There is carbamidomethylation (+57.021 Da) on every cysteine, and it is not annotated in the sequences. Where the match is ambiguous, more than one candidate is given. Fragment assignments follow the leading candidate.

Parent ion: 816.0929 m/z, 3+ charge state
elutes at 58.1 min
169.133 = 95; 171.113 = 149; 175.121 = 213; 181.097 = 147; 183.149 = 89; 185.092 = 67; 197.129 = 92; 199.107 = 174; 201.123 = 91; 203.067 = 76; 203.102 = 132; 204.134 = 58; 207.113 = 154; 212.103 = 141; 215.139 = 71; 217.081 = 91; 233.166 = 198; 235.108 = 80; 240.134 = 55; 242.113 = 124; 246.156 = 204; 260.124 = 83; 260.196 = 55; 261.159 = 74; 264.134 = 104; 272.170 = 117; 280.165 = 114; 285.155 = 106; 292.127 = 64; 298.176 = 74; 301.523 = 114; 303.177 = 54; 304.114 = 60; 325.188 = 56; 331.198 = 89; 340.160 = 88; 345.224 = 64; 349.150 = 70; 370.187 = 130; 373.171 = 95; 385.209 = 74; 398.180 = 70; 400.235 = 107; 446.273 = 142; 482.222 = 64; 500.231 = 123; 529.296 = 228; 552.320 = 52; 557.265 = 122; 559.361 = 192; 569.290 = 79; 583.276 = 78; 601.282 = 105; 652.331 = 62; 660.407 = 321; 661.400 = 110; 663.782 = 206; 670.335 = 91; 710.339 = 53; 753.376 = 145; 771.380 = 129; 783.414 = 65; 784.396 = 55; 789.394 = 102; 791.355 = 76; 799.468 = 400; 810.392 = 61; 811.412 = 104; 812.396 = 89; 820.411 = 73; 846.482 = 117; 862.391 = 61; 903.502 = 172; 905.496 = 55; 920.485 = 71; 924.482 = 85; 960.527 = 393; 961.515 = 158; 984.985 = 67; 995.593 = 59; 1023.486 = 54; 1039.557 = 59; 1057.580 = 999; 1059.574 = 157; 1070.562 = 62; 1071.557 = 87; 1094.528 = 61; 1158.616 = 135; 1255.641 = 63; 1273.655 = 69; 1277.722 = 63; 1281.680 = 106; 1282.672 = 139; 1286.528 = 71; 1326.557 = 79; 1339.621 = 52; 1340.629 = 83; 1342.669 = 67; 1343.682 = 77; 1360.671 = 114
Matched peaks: {"175.121": "y1 +R", "246.156": "y2 +A", "345.224": "y3 +V", "446.273": "y4 +T", "559.361": "y5 +L", "660.407": "y6 +T", "846.482": "y7 +W", "903.502": "y8 +G", "960.527": "y9 +G", "1057.580": "y10 +P", "529.296": "y10 2+", "1158.616": "y11 +T", "1273.655": "y12 +D", "1360.671": "y13 +S", "203.102": "b2 +TT", "260.124": "b3 +G", "789.394": "b8", "1039.557": "y10-H2O", "1255.641": "y12-H2O", "1342.669": "y13-H2O", "185.092": "b2-H2O", "242.113": "b3-H2O", "670.335": "b7-H2O", "771.380": "b8-H2O", "212.103": "int. PGG", "280.165": "int. PTV-H2O", "298.176": "int. PTV", "304.114": "int. SDT", "373.171": "int. TGVD", "385.209": "int. PTVS", "398.180": "int. PGGW", "500.231": "int. PTVSD", "601.282": "int. PTVSDT", "1343.682": "y13-H2O isotope"}
Interpretation: TTGVDTLTPTVSDTPGGWTLTVAR - 0.99
Elemental formula: C106H172N28O38
Mass error: +7.4 ppm
Explained intensity: 45%
Bonds covered: 16 of 23
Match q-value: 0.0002
Order taken from the database: V4-T8, P9-V11

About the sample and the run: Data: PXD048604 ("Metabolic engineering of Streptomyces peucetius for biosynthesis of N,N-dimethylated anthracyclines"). organism=Streptomyces peucetius subsp. caesius. Proteolysis: trypsin. The spectra come from Q Exactive HF, and fragmentation was by HCD.